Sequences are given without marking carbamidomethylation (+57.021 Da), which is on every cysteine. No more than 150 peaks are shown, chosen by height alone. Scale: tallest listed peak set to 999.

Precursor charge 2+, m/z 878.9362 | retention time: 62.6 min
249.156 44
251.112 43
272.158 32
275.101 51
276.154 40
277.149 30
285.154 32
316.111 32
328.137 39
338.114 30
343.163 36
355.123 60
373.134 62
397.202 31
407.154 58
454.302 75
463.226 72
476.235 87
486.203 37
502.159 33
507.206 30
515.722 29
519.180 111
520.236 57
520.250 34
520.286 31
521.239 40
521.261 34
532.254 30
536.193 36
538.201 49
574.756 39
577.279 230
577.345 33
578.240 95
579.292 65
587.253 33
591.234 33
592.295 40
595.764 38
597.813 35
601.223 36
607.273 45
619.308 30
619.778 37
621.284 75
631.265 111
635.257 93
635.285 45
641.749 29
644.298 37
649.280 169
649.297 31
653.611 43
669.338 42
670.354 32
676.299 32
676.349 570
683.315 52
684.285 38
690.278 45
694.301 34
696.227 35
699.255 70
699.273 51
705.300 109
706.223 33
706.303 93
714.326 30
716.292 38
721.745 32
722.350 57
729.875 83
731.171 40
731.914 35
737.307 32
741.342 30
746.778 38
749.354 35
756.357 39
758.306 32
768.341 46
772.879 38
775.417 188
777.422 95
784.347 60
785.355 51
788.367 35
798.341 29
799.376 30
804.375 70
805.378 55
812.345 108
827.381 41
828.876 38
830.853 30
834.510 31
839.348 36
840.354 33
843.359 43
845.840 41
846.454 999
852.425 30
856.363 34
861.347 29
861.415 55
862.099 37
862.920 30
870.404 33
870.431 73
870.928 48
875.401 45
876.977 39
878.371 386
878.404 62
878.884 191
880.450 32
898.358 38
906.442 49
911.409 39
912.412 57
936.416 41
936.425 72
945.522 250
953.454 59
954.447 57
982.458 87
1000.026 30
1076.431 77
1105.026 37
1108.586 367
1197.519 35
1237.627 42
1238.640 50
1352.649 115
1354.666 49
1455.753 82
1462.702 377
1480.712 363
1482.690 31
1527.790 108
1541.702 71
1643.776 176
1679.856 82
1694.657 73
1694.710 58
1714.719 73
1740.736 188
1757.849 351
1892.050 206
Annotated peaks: 276.154 [y2 +EK], 476.235 [y4 +AE], 577.279 [y5 +T], 676.349 [y6 +V], 775.417 [y7 +V], 846.454 [y8 +A], 945.522 [y9 +V], 1108.586 [y10 +Y], 1237.627 [y11 +E], 1480.712 [y13 +QD], 1643.776 [y14 +Y], 520.236 [b4], 649.280 [b5 +E], 812.345 [b6 +Y], 911.409 [b7 +V], 982.458 [b8 +A], 1462.702 [y13-H2O], 631.265 [b5-H2O], 249.156 [a2], 621.284 [a5], 784.347 [a6], 954.447 [a8], 272.158 [internal VTA], 355.123 [internal QDE-H2O], 373.134 [internal QDE], 407.154 [internal YQD], 507.206 [internal DEYV], 536.193 [internal YQDE], 521.239 [b4+i], 785.355 [a6+i], 1238.640 [y11+i]
Interpretation: LYQDEYVAVVTAEEK
Conf.: 0.99
Modified residues: none; Theoretical neutral mass: 1755.8567 Da; Precursor mass error: +0.7 ppm; Source protein: Hypoxia up-regulated protein 1 (LOC113109900, A0A6P6Q7U2); Location: 739-753; Order taken from the database: Q3-D4, A12-E13, E14-K15

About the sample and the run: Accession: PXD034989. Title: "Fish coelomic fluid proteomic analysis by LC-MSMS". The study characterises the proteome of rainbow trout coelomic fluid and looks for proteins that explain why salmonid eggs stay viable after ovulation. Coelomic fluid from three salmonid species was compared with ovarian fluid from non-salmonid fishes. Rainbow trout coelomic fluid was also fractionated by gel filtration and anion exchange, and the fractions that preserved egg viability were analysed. The protease used was trypsin. Recorded on timsTOF Pro.